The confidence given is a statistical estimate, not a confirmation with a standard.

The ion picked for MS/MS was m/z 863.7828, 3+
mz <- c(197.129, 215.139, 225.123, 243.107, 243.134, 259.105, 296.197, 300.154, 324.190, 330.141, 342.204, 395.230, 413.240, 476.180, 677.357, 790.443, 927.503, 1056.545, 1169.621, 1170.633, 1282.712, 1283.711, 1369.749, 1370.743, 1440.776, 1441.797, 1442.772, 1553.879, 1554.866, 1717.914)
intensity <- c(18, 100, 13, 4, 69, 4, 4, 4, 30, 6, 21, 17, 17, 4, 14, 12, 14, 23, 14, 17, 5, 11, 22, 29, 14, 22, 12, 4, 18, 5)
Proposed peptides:
1. EIVAMSGNAYLASLIEHLSSQTVR (confidence 0.99)
PTMs: none
Backbone bonds with an ion: 12 of 23
Protein: FadR family transcriptional regulator (NMQ05_16090, A0ACD4B4R3)
Residues whose order the peaks leave open: E1-I2, M5-Y10, S19-R24
Marked peaks: a2 215.139, b2-18 225.123, int(GNA) 243.107, b2 243.134, int(SGN) 259.105, b3-18 324.190, int(SGNA) 330.141, b3 342.204, b4-18 395.230, b4 413.240, y6 677.357, y7 790.443, y8 927.503, y9 1056.545, y10 1169.621, y10 13C 1170.633, y11 1282.712, y12 1369.749, y12 13C 1370.743, y13 1440.776, y14 1553.879

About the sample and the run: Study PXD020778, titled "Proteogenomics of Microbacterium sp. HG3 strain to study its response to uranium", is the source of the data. In terms of species, the sample is from Microbacterium sp. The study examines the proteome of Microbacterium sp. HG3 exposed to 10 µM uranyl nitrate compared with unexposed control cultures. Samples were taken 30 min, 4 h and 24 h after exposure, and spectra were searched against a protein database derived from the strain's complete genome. Experimental condition: strain: HG3. enzyme=trypsin. Analysis was carried out on Q Exactive HF.